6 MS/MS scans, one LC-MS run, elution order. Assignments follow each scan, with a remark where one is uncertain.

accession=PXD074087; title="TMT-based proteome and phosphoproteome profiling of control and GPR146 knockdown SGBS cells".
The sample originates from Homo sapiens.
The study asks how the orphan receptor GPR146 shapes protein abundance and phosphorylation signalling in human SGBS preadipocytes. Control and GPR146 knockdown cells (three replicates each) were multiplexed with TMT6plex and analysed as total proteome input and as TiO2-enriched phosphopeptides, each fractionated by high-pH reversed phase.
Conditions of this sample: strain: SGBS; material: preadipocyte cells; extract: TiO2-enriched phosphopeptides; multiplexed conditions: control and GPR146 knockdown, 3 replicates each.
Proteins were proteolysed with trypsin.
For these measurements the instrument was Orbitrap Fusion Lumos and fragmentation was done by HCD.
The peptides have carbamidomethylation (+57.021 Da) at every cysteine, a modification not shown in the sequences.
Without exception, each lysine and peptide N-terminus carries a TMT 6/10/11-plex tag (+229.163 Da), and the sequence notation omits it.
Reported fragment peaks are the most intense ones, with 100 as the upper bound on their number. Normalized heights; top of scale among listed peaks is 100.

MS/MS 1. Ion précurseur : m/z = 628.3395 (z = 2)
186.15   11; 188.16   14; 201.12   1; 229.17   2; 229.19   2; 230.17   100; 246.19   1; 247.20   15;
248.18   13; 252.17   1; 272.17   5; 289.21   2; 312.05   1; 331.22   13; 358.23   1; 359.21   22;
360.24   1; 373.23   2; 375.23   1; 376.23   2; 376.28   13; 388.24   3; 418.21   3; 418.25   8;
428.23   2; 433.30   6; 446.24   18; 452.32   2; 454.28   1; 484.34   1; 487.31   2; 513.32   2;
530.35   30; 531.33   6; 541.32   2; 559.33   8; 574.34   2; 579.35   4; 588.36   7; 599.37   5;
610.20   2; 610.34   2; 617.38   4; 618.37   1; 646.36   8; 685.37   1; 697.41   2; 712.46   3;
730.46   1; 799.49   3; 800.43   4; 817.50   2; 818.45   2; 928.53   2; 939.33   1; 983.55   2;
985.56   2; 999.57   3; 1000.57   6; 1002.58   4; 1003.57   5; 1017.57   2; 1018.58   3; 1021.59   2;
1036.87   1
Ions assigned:
376.28 → y1
433.30 → y2
530.35 → y3
359.21 → b1
446.24 → b2
559.33 → b3
513.32 → y3-NH3
599.37 → y4-H3PO4
712.46 → y5-H3PO4
799.49 → y6-H3PO4
428.23 → b2-H2O
541.32 → b3-H2O
331.22 → a1
418.25 → a2
531.33 → a3
579.35 → p-H3PO4²⁺
230.17 → intact tag
Ranked matches:
#1 ESLS[+79.9663]PGK 95%
Molecular formula: C46[13C]8H93N10[15N]2O19P
Calculated monoisotopic mass: 1254.6627 Da
Bonds covered: 6 of 6

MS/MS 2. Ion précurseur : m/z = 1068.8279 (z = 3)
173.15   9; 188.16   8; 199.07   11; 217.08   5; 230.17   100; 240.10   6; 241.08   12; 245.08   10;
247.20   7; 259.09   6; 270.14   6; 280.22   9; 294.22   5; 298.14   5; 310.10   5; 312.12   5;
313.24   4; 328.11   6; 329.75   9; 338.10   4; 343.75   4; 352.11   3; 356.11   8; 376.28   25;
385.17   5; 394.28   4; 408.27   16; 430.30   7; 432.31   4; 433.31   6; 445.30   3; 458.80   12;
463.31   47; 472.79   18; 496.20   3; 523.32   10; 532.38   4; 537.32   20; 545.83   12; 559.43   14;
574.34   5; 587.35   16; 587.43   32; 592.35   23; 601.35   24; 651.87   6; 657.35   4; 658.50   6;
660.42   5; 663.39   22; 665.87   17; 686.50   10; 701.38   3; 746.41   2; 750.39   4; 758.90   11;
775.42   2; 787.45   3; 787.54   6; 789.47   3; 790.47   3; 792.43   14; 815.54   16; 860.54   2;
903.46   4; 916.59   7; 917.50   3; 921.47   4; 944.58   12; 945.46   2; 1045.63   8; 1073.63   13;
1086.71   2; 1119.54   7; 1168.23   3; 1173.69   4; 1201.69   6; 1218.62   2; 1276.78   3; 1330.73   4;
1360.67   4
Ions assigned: -
Ranked matches: not identified

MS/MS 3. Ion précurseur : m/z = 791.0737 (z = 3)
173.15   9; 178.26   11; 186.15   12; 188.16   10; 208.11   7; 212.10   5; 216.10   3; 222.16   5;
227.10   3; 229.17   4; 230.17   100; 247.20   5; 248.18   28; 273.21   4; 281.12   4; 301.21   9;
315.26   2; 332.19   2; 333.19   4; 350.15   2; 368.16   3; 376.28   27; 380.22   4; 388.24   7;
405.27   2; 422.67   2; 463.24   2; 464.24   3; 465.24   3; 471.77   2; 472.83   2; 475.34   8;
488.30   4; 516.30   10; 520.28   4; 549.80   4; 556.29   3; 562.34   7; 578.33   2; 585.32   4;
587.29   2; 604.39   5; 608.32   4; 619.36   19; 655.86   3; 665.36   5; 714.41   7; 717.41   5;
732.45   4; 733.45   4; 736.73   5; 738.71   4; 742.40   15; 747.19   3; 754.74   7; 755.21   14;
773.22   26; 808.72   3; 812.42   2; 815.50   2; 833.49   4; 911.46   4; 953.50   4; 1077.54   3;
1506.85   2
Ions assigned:
376.28 → y1
562.34 → y3
619.36 → y4
732.45 → y5
833.49 → y6
301.21 → b1
388.24 → b2
516.30 → b3
380.22 → b5²⁺
585.32 → b4-H2O
742.40 → b5-NH3
953.50 → b7-NH3
520.28 → b8-H3PO4²⁺
655.86 → b11-H3PO4²⁺
273.21 → a1
488.30 → a3
230.17 → intact tag
733.45 → y5 13C
Ranked matches:
#1 ASQSRPNS[+79.9663]SALETLGGEK with an M+1 precursor 85%
#2 ASQSRPNSS[+79.9663]ALETLGGEK with an M+1 precursor 10%
Molecular formula: C90[13C]8H167N26[15N]2O37P
Calculated monoisotopic mass: 2369.1994 Da
Bonds covered: 9 of 17

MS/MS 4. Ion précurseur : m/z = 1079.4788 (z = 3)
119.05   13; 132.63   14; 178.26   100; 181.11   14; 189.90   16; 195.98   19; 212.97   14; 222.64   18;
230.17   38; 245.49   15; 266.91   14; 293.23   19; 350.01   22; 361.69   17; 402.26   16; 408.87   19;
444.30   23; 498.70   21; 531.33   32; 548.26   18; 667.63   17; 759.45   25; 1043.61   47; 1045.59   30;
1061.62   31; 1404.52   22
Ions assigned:
498.70 → y10²⁺
444.30 → b2
531.33 → b3
759.45 → b5
230.17 → intact tag
Ranked matches:
#1 TISIDENM[+15.9949]EPSPTGDFYPS[+79.9663]PSSPAAGSR with an M+1 precursor 15%
#2 TISIDENM[+15.9949]EPSPTGDFYPSPSS[+79.9663]PAAGSR with an M+1 precursor 15%
#3 TISIDENM[+15.9949]EPS[+79.9663]PTGDFYPSPSSPAAGSR with an M+1 precursor 10%
#4 TISIDEN[+0.9840]M[+15.9949]EPSPTGDFYPS[+79.9663]PSSPAAGSR 5%
#5 none of these 55%

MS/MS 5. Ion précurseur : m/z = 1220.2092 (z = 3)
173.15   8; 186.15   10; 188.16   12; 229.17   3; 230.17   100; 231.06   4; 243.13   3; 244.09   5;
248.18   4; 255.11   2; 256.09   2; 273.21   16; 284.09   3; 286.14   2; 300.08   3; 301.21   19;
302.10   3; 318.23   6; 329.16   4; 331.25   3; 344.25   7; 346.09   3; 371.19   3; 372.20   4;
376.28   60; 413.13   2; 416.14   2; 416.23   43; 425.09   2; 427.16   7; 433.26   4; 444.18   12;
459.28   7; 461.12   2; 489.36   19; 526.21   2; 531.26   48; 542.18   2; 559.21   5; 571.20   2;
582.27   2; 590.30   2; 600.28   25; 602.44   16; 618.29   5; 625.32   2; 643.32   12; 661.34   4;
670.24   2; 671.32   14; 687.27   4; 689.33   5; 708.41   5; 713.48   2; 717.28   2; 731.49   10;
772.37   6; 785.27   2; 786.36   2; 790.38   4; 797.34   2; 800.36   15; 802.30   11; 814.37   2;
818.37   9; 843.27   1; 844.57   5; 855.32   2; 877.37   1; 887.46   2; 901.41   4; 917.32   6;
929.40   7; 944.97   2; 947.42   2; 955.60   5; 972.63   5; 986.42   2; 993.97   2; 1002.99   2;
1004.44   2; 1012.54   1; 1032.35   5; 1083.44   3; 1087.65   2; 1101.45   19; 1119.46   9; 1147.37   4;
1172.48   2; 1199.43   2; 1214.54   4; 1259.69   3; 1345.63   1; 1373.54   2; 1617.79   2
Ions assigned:
376.28 → y1
489.36 → y2
602.44 → y3
731.49 → y4
844.57 → y5
972.63 → y6
1087.65 → y7
708.41 → y10²⁺
887.46 → y13²⁺
944.97 → y14²⁺
301.21 → b1
416.23 → b2
531.26 → b3
1199.43 → b9
713.48 → y4-H2O
955.60 → y6-NH3
993.97 → y15-NH3²⁺
600.28 → b4-H3PO4
671.32 → b5-H3PO4
800.36 → b6-H3PO4
929.40 → b7-H3PO4
986.42 → b8-H3PO4
1101.45 → b9-H3PO4
273.21 → a1
1214.54 → p-NH3³⁺
231.06 → internal-DD
243.13 → internal-LE
244.09 → internal-NE
284.09 → internal-EGD-H2O
286.14 → internal-GDL
302.10 → internal-EGD
329.16 → internal-DRG
346.09 → internal-DDD
371.19 → internal-QLE
416.14 → internal-GDDQ
444.18 → internal-DRGD
461.12 → internal-DDDD
230.17 → intact tag
Ranked matches:
#1 ADDS[+79.9663]AEEGDLLDDDDNEDRGDDQLELIK 99%
Molecular formula: C140[13C]8H235N36[15N]2O67P
Calculated monoisotopic mass: 3657.6096 Da
Bonds covered: 14 of 27
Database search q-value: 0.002

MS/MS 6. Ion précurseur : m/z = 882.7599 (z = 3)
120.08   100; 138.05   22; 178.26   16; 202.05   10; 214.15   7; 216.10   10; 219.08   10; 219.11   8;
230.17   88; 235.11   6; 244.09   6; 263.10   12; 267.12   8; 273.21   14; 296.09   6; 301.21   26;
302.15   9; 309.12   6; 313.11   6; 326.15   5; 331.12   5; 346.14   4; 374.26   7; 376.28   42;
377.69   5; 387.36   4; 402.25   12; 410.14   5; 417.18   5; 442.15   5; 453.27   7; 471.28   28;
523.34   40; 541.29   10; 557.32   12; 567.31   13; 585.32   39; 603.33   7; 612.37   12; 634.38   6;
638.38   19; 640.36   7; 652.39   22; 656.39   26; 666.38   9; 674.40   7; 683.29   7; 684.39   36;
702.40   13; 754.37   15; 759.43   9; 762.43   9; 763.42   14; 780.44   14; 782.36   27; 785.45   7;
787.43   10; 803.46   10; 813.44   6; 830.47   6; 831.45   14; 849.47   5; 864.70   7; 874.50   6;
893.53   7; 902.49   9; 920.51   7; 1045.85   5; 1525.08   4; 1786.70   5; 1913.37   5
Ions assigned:
376.28 → y1
523.34 → y2
652.39 → y3
780.44 → y4
893.53 → y5
301.21 → b1
402.25 → b2
683.29 → b4
782.36 → b5
634.38 → y3-H2O
762.43 → y4-H2O
763.42 → y4-NH3
471.28 → b3-H3PO4
585.32 → b4-H3PO4
684.39 → b5-H3PO4
831.45 → b6-H3PO4
902.49 → b7-H3PO4
273.21 → a1
374.26 → a2
754.37 → a5
216.10 → internal-QS
219.08 → internal-AM[+15.9949]
219.11 → internal-FA
235.11 → internal-FD-CO
244.09 → internal-DQ
263.10 → internal-FD
313.11 → internal-DQS-H2O
331.12 → internal-DQS
410.14 → internal-M[+15.9949]FD
120.08 → immonium F
230.17 → intact tag
Ranked matches:
#1 ATS[+79.9663]NVFAM[+15.9949]FDQSQIQEFK with an M+1 precursor 95%
Molecular formula: C109[13C]8H180N25[15N]2O38PS
Calculated monoisotopic mass: 2644.2650 Da
Bonds covered: 9 of 17